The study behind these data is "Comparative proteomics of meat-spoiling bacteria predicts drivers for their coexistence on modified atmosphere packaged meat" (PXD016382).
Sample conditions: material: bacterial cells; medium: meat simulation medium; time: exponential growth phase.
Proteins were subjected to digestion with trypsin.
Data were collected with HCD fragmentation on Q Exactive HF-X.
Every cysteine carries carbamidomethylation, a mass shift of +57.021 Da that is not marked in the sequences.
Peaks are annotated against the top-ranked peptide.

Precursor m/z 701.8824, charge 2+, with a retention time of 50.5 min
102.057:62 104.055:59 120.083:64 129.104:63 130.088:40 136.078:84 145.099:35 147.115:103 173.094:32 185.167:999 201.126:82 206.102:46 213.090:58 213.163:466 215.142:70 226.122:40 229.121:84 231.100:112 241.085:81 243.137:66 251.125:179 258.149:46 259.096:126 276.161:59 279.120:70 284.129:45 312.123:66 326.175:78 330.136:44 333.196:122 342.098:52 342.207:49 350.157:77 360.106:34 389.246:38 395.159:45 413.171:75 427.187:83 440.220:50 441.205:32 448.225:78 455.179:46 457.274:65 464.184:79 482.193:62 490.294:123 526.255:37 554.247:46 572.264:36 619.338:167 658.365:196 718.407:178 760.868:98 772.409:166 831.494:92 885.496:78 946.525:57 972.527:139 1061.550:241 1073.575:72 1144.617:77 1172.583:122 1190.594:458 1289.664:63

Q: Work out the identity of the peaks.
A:
y1 147.115
y2 276.161
y3 389.246
y4 490.294
y5 619.338
y6 718.407
y7 831.494
y8 946.525
y9 1061.550
y10 1190.594
y11 1289.664
b2 213.163
b3 342.207
b5 572.264
y1-H2O 129.104
y1-NH3 130.088
y2-H2O 258.149
y10-H2O 1172.583
b5-H2O 554.247
a2 185.167
internal VE-CO 201.126
internal ET-H2O 213.090
internal TL 215.142
internal VE 229.121
internal ET 231.100
internal LE 243.137
internal EN(+0.98)D-H2O 342.098
internal EN(+0.98)D 360.106
imm(E) 102.057

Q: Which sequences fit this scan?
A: IVEN(+0.98)DIVETLEK
Match confidence: 0.99

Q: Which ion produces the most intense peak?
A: It is a2 at m/z 185.167: the first 2 residues (IV), charge 1+, minus CO.

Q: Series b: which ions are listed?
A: b2, b3 and b5.